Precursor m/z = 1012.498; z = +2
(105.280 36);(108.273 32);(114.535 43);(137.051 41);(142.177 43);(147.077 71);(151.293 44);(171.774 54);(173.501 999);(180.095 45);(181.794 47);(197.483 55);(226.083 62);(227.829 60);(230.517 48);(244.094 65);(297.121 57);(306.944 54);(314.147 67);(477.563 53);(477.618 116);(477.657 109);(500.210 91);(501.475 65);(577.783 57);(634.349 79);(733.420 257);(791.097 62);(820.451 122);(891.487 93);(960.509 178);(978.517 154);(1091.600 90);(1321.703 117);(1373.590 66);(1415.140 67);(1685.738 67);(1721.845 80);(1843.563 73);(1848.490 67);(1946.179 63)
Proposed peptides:
1) [+304.2071]-GQGSVSASITEGQQNEQ, probability 0.99
PTMs: a TMTpro tag on the N-terminus
Formula: C75[13C]7H135N23[15N]2O34
Monoisotopic mass: 2022.9779 Da
Matched intensity: 33%
Bonds covered: 8 of 16
Stretches of unproven order: G1-S4, T10-E11, G12-E16
Ions assigned: 147.077 [y1], 314.147 [int(GQQ)], 500.210 [y4-H2O], 634.349 [b4], 733.420 [b5], 820.451 [b6], 891.487 [b7], 960.509 [b8-H2O], 978.517 [b8], 1091.600 [b9], 1321.703 [b11]

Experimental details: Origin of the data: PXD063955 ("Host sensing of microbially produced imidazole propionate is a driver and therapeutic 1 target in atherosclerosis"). Biological source: Mus musculus. For digestion, trypsin was used. How were the spectra acquired? On Orbitrap Fusion, using HCD.